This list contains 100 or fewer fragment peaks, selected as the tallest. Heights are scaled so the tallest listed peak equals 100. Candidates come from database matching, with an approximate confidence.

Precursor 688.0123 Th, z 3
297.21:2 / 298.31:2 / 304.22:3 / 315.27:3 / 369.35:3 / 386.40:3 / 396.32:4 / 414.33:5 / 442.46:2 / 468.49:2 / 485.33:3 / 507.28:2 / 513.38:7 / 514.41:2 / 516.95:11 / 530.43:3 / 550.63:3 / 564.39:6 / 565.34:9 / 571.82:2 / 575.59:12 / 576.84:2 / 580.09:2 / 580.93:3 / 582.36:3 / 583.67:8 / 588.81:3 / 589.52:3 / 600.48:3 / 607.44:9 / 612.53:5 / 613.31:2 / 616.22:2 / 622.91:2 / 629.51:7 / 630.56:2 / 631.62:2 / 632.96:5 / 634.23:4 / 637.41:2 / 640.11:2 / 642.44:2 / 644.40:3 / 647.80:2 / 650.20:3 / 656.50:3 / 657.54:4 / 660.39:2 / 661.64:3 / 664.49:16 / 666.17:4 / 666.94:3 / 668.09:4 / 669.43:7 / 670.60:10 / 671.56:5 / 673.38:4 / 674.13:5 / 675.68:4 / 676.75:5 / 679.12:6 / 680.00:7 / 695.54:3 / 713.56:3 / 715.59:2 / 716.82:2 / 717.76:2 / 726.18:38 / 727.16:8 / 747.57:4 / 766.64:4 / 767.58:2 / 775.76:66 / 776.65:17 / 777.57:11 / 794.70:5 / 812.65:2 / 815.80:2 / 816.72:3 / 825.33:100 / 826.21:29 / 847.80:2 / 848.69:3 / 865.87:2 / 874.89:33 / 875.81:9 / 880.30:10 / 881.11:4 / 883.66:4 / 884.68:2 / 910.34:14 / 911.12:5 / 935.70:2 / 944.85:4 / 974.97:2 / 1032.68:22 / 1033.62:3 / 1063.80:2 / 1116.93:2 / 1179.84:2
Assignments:
mz,ion
304.22,y2
575.59,y9(2+)
726.18,y12(2+)
775.76,y13(2+)
825.33,y14(2+)
874.89,y15(2+)
910.34,y16(2+)
607.44,y16(3+)
315.27,b4
414.33,b5
880.30,b17(2+)
516.95,b11-H2O(2+)
Peptide matches:
1. GGEAVVVSVDHEPQKPEER (confidence 99%)
PTMs: none
Chemical formula: C87H140N26O32
Calculated mass: 2061.0127 Da
Precursor error: +1.2 ppm
Backbone bonds with an ion: 7 of 18
Observed mass: 2061.015 Da
Order taken from the database: G1-E3, S8-D10, H11-E17, E18-R19

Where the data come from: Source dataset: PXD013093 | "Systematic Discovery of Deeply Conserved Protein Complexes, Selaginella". Taxon: Selaginella moellendorffii. The sample: run type: fraction series; material: green tissue; extract: native protein extract, size exclusion chromatography; fraction: SEC fraction 26. Proteins were subjected to digestion with trypsin. For these measurements the instrument was Orbitrap Fusion Lumos. Low-resolution MS/MS; allow 0.5 m/z on fragment masses.